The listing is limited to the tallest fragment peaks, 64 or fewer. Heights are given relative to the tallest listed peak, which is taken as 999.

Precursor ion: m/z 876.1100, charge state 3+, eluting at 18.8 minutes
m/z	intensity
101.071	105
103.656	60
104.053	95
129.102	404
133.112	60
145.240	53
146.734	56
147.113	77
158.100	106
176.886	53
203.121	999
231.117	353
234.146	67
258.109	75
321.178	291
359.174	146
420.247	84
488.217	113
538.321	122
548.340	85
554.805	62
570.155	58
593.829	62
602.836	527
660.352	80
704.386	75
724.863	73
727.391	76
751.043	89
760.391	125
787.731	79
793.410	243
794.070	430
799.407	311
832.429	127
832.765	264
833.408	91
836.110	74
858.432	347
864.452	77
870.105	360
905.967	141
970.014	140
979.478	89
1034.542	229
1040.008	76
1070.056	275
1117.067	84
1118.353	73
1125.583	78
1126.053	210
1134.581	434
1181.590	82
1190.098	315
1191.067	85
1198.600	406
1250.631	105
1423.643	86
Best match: MVQEAEKYKAEDEKQRDKVSSK
Reliability: 99%
Formula: C110H184N32O40S | Theoretical neutral mass: 2625.3068 Da | Precursor mass error: +0.5 ppm | Explained intensity: 73% | Backbone bonds with an ion: 17 of 21 | Protein match: Heat shock cognate 71 kDa protein (HSPA8, P11142) | Location: 518-539 | Measured neutral mass: 2625.308 Da
Annotated peaks:
imm Q 101.07
imm M 104.05
y1-18 129.10
y1 147.11
a2 203.12
b2 231.12
y2 234.15
internal QE 258.11
y3 321.18
b3 359.17
y4 420.25
b4 488.22
y9^2+ 538.32
y5 548.34
y10-18^2+ 593.83
y10^2+ 602.84
y11^2+ 660.35
y12^2+ 724.86
y13^2+ 760.39
y20^3+ 799.41
y21^3+ 832.43
y21^3+ iso1 832.77
p-18^3+ 870.11
y15^2+ 905.97
y16^2+ 970.01
y17^2+ 1034.54
b17^2+ 1040.01
y18^2+ 1070.06
y19-18^2+ 1125.58
y19-17^2+ 1126.05
y19^2+ 1134.58
y20-17^2+ 1190.10
y20^2+ 1198.60

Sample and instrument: The sample was prepared from Homo sapiens. The sample: strain: MCF-7; material: cell lysate; method: SILAC, Q Exactive; silac pair: MCF-7 vs MCF-7 control. Digestion: trypsin. Frag. method: HCD.